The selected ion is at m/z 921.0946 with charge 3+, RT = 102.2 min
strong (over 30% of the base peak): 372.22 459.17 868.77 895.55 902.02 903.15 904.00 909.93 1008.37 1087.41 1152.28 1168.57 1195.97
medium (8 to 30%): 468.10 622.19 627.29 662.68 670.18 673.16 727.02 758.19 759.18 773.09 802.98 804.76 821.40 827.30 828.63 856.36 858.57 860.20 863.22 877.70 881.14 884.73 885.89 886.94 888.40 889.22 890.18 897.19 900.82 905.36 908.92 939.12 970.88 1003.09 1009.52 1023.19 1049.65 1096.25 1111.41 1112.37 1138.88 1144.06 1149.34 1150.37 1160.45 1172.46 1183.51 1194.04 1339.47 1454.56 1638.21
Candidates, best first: {"ISEYDC[Carbamidomethyl]IETEVLDSVYSGELSPQK": 0.90}
Modifications: carbamidomethylation on C6; Monoisotopic mass: 2760.2688 Da; Intensity explained: 29%; Observed mass: 2760.262 Da; Order not fixed by the main ion series: I1-I7, E8-T9, E10-V11, D13-V15, Y16-S17, G18-L20, P22-K24
Fragment assignments:
- 372.22: y3 +PQK
- 459.17: y4 +S
- 758.19: y7 +GEL
- 1008.37: y9 +YS
- 881.14: b7
- 1111.41: b9 +ET
- 1339.47: b11 +EV
- 727.02: b12^2 +L
- 877.70: b15^2 +DSV
- 1152.28: b20^2
- 1195.97: b21^2 +S
- 863.22: b7-18
- 1009.52: y9 M+1
- 1112.37: b9 M+1

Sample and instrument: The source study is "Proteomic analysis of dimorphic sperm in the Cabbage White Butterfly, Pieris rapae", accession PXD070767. Species of origin: Pieris rapae rapae. Protease: trypsin. Acquisition: CID on Orbitrap Fusion Lumos. MS2 resolution: low (0.5 m/z tolerance).